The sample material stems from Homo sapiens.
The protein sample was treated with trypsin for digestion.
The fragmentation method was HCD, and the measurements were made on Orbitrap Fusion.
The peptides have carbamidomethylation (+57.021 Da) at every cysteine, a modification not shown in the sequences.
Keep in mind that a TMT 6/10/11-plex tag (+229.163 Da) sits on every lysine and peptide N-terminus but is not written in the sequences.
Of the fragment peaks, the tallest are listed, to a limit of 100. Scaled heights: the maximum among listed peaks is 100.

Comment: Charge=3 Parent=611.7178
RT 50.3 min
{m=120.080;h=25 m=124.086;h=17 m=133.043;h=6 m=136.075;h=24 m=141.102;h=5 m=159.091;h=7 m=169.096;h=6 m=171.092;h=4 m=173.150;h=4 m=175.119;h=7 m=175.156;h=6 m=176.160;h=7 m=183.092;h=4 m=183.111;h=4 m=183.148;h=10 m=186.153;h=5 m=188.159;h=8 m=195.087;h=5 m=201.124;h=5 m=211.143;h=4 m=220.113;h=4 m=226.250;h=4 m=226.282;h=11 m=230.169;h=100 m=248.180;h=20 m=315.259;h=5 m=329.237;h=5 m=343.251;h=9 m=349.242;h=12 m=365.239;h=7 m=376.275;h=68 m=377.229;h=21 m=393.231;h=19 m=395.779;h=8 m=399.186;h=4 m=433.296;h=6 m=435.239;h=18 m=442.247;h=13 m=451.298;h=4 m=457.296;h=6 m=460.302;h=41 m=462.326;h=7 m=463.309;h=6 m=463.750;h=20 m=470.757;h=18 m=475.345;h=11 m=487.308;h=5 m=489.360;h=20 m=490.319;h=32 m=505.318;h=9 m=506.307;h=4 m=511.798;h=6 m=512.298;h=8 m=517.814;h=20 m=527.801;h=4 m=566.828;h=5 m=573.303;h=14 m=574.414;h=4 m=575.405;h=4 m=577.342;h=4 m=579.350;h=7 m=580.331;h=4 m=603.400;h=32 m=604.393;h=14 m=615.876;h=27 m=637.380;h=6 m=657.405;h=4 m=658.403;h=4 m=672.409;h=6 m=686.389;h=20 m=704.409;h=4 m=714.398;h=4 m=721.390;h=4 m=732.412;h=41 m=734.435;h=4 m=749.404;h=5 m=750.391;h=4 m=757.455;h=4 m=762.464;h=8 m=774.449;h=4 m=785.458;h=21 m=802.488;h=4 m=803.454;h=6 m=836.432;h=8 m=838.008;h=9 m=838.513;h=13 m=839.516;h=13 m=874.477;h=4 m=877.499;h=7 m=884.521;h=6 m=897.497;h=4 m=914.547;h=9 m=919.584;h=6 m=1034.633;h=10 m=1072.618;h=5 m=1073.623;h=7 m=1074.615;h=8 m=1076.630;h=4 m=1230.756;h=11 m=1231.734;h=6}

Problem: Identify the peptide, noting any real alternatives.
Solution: FILPVN[+0.9840]EGKK
Probability correct: 0.95

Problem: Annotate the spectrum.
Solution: 376.28: y1, 395.78: y3++, 919.58: y4, 460.30: y4++, 1034.63: y5, 517.81: y5++, 1230.76: y7, 615.88: y7++, 672.41: y8++, 490.32: b2, 603.40: b3, 914.55: b6, 451.30: y4-H2O++, 349.24: a1, 462.33: a2, 575.41: a3, 120.08: imm(F), 230.17: cleaved tag

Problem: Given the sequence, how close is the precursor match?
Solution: Compared with the calculated m/z (611.7199), the error amounts to -3.5 ppm.

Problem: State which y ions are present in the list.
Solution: y1, y3, y4, y5, y7 and y8.

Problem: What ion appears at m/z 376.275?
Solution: Ion y1 is the peak at m/z 376.275: the last residue (K), charge 1+.

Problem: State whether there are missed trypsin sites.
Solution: Yes, 1; the enzyme did not cut after K9.